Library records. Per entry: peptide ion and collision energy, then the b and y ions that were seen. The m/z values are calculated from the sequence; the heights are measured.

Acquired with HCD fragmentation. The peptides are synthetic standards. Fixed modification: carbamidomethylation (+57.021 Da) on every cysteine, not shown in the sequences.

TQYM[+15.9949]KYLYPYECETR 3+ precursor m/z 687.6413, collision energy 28
175.119 : 3 y1 | 230.114 : 19 b2 | 276.167 : 7 y2 | 393.177 : 4 b3 | 405.209 : 2 y3 |
416.189 : 4 b6++ | 429.177 : 2 y6++ | 472.731 : 4 b7++ | 477.703 : 79 y7++ | 554.263 : 3 b8++ |
559.235 : 13 y8++ | 565.240 : 12 y4 | 602.789 : 1 b9++ | 668.307 : 3 b5 | 694.282 : 24 y5 |
761.356 : 4 y11++ | 831.371 : 11 b6 | 834.873 : 2 y12++ | 857.346 : 24 y6 | 916.405 : 13 y13++ |
944.455 : 23 b7 | 954.399 : 100 y7 | 1107.518 : 13 b8 | 1117.462 : 11 y8 | 1230.546 : 3 y9 |
1393.609 : 2 y10

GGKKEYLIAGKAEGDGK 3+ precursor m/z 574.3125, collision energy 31
147.113 : 66 y1 | 186.124 : 41 b4++ | 204.134 : 100 y2 | 243.145 : 10 b3 | 319.161 : 4 y3 |
352.682 : 10 y7++ | 371.240 : 10 b4 | 376.183 : 23 y4 | 381.193 : 28 y8++ | 388.719 : 31 b7++ |
416.712 : 36 y9++ | 445.261 : 20 b8++ | 473.254 : 37 y10++ | 480.779 : 7 b9++ | 500.283 : 14 b5 |
505.225 : 18 y5 | 529.796 : 12 y11++ | 573.338 : 12 b11++ | 576.262 : 62 y6 | 608.856 : 10 b12++ |
611.327 : 6 y12++ | 663.346 : 18 b6 | 673.377 : 12 b13++ | 675.849 : 19 y13++ | 704.357 : 14 y7 |
739.896 : 30 y14++ | 759.402 : 52 b15++ | 761.379 : 53 y8 | 776.430 : 53 b7 | 832.416 : 78 y9 |
889.514 : 21 b8 | 945.500 : 37 y10 | 960.551 : 12 b9 | 1017.573 : 6 b10 | 1058.584 : 4 y11

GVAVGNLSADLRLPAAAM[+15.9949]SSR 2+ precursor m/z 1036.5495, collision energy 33
157.097 : 10 b2 | 175.119 : 30 y1 | 228.134 : 48 b3 | 262.151 : 14 y2 | 327.203 : 6 b4 |
349.183 : 12 y3 | 384.224 : 4 b5 | 594.830 : 100 y11++ | 611.351 : 10 b7 | 687.862 : 2 y13++ |
698.383 : 4 b8 | 806.383 : 18 y8 | 884.447 : 22 b10 | 919.467 : 8 y9 | 997.531 : 8 b11 |
1153.632 : 12 b12 | 1188.652 : 12 y11 | 1266.716 : 4 b13 | 1505.844 : 2 b16 | 1576.881 : 4 b17

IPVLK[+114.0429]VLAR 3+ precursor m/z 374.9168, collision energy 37
175.119 : 66 y1 | 180.124 : 2 y3++ | 211.144 : 14 b2 | 246.156 : 61 y2 | 310.213 : 25 b3 |
350.727 : 1 y5++ | 359.240 : 100 y3 | 407.269 : 1 y6++ | 423.297 : 4 b4 | 458.309 : 90 y4 |
505.329 : 1 y8++ | 700.446 : 35 y5 | 813.531 : 50 y6 | 912.599 : 20 y7

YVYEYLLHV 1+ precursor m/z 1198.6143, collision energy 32
255.145 : 100 y2 | 263.139 : 15 b2 | 368.229 : 35 y3 | 426.202 : 15 b3 | 481.313 : 11 y4 |
555.245 : 49 b4 | 644.377 : 10 y5 | 718.308 : 27 b5 | 831.392 : 38 b6 | 936.483 : 5 y7 |
944.476 : 10 b7 | 1081.535 : 23 b8

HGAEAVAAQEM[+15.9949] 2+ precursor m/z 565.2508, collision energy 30
166.053 : 100 y1 | 266.125 : 7 b3 | 283.140 : 6 b6++ | 295.096 : 59 y2 | 318.659 : 19 b7++ |
354.177 : 17 b8++ | 395.167 : 16 b4 | 418.206 : 6 b9++ | 423.154 : 13 y3 | 466.204 : 33 b5 |
482.728 : 7 b10++ | 494.192 : 8 y4 | 636.310 : 84 b7 | 707.347 : 72 b8 | 835.406 : 57 b9 |
964.448 : 28 b10

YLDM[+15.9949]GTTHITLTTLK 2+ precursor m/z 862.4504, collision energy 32
147.113 : 76 y1 | 260.197 : 58 y2 | 277.155 : 46 b2 | 361.245 : 39 y3 | 392.182 : 49 b3 |
462.292 : 34 y4 | 575.266 : 16 b10++ | 575.376 : 29 y5 | 666.863 : 58 y12++ | 676.424 : 45 y6 |
724.377 : 100 y13++ | 780.919 : 40 y14++ | 789.508 : 43 y7 | 926.567 : 51 y8 | 935.393 : 19 b8 |
1027.615 : 32 y9 | 1048.477 : 15 b9 | 1185.684 : 62 y11 | 1363.656 : 15 b12 | 1447.746 : 24 y13

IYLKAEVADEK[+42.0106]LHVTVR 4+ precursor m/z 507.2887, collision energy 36
175.119 : 30 y1 | 242.154 : 2 y6+++ | 274.187 : 5 y2 | 277.155 : 20 b2 | 306.185 : 25 y5++ |
362.727 : 4 y6++ | 375.235 : 51 y3 | 447.780 : 14 y7++ | 474.303 : 55 y4 | 512.301 : 20 y8++ |
546.305 : 35 y14+++ | 569.814 : 31 y9++ | 605.333 : 65 y10++ | 611.362 : 100 y5 | 638.355 : 5 y16+++ |
654.867 : 31 y11++ | 718.413 : 13 b6 | 719.388 : 21 y12++ | 724.446 : 62 y6 | 754.907 : 43 y13++ |
818.954 : 27 y14++ | 894.552 : 29 y7 | 1023.595 : 15 y8 | 1138.621 : 28 y9 | 1209.659 : 30 y10

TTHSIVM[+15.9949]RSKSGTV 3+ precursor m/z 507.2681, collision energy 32
110.071 : 47 immonium H | 118.086 : 16 y1 | 203.103 : 29 b2 | 219.134 : 10 y2 | 340.162 : 21 b3 |
427.194 : 7 b4 | 441.229 : 9 y8++ | 490.763 : 10 y9++ | 540.278 : 3 b5 | 547.305 : 16 y10++ |
578.314 : 7 y6 | 579.308 : 7 b10++ | 590.821 : 100 y11++ | 622.824 : 3 b11++ | 639.346 : 2 b6 |
651.335 : 7 b12++ | 659.351 : 88 y12++ | 701.859 : 5 b13++ | 709.875 : 5 y13++ | 881.451 : 3 y8 |
980.519 : 3 y9 | 1093.603 : 3 y10 | 1180.635 : 3 y11

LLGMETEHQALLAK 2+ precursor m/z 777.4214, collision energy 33
147.113 : 51 y1 | 218.150 : 78 y2 | 227.175 : 47 b2 | 284.197 : 77 b3 | 331.234 : 38 y3 |
390.740 : 4 y7++ | 415.237 : 5 b4 | 444.318 : 17 y4 | 505.785 : 10 y9++ | 515.355 : 20 y5 |
520.247 : 4 b9++ | 544.280 : 5 b5 | 555.766 : 18 b10++ | 570.306 : 14 y10++ | 612.308 : 5 b11++ |
635.827 : 20 y11++ | 643.414 : 22 y6 | 645.328 : 1 b6 | 664.337 : 100 y12++ | 720.879 : 50 y13++ |
774.370 : 3 b7 | 780.473 : 41 y7 | 909.515 : 19 y8 | 911.429 : 10 b8 | 1010.563 : 39 y9 |
1039.488 : 13 b9 | 1110.525 : 54 b10 | 1139.605 : 35 y10 | 1223.609 : 32 b11 | 1270.646 : 8 y11 |
1327.667 : 57 y12 | 1336.693 : 14 b12 | 1407.730 : 6 b13 | 1440.752 : 4 y13

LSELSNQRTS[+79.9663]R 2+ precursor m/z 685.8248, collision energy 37
175.119 : 33 y1 | 201.123 : 75 b2 | 330.166 : 100 b3 | 443.250 : 15 b4 | 515.270 : 21 b9++ |
928.485 : 15 b8